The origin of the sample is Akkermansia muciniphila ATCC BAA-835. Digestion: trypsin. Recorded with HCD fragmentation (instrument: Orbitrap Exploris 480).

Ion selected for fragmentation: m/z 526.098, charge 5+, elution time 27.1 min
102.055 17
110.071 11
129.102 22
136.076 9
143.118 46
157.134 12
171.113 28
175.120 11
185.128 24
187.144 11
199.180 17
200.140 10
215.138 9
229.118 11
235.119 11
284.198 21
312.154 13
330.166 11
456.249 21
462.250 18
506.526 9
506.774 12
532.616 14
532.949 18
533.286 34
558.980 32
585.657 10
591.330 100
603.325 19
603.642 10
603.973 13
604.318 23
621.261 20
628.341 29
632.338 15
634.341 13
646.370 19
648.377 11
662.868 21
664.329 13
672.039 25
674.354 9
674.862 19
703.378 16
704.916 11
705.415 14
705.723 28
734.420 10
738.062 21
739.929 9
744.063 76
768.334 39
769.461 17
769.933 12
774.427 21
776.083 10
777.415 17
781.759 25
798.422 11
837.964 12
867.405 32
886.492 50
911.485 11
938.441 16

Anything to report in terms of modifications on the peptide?
No, nothing to report.

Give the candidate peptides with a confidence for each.
1. IGLIDTLEPHELKQKHQIAGMVR | high, 99%

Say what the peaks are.
175.120  y1
462.250  y4
533.286  y5
646.370  y6
774.427  y7
911.485  y8
456.249  y8^2+
648.377  y11^2+
704.916  y12^2+
837.964  y14^2+
558.980  y14^3+
886.492  y15^2+
591.330  y15^3+
634.341  y16^3+
672.039  y17^3+
705.723  y18^3+
744.063  y19^3+
781.759  y20^3+
171.113  b2
284.198  b3
143.118  a2
157.134  internal-IA-28
185.128  internal-IA
187.144  internal-TL-28
215.138  internal-TL
229.118  internal-ID
235.119  internal-PH
312.154  internal-IDT-18
330.166  internal-IDT
102.055  immonium E
110.071  immonium H
705.415  y12^2+ iso1
Probable second peptide in the scan: SGKYDILVATDVAAR, 3+, precursor 526.96. Ions: y6 632.338, b6 664.329, y7 703.378, b7 777.415